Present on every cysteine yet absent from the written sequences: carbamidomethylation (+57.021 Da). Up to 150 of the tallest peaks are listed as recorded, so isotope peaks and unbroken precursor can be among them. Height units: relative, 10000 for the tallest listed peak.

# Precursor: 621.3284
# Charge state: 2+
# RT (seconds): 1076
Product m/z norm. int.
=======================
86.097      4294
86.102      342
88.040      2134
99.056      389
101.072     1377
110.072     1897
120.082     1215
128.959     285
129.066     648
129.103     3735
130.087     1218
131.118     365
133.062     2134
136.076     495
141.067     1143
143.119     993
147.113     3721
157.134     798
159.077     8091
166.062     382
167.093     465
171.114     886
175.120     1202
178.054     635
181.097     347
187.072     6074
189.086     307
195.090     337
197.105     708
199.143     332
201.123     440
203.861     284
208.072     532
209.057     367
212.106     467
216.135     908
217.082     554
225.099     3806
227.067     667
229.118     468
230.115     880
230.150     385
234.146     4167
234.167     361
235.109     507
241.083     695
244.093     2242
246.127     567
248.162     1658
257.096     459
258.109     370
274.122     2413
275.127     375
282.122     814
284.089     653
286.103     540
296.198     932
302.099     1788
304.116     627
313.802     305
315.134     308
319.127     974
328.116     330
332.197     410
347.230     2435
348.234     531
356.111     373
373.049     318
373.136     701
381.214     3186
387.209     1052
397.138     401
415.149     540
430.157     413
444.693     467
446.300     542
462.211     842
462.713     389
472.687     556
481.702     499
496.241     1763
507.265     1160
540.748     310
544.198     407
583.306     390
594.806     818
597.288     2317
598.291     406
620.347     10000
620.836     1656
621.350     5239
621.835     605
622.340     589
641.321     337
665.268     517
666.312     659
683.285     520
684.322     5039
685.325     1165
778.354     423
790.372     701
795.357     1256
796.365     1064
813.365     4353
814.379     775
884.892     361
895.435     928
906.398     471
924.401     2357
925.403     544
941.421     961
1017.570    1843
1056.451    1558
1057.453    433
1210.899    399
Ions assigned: 147.113 y1 +K | 248.162 y2 +T | 347.230 y3 +V | 446.300 y4 +V | 1017.570 y10 | 225.099 b2 +SH | 282.122 b3 +G | 683.285 b7 | 895.435 b9 +IV | 129.103 y1-H2O | 130.087 y1-NH3 | 230.150 y2-H2O | 665.268 b7-H2O | 778.354 b8-H2O | 197.105 a2 | 86.097 L/I immonium | 110.072 H immonium | 348.234 y3 iso1
Suggested sequence: SHGNEGTIVVTK - 0.99
PTMs: none | Error: +0.9 ppm | Matched intensity: 21% | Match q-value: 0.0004 | Protein match: Mannose-1-phosphate guanyltransferase (MPG1, Q4I1Y5) | Organism: Gibberella zeae | Neutral mass: 1240.642 Da | Order taken from the database: S1-H2, N4-T7
Likely co-fragmented peptide: DADQESTDFSK, 2+, precursor 621.76. Ions: 187.072 b2 | 234.146 y2 | 302.099 b3 | 381.214 y3 | 430.157 b4 | 496.241 y4 | 597.288 y5 | 684.322 y6 | 813.365 y7 | 941.421 y8 | 1056.451 y9

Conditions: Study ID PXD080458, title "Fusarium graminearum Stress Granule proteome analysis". The sample originates from Fusarium graminearum. The sample was digested using trypsin. Source instrument: Q Exactive.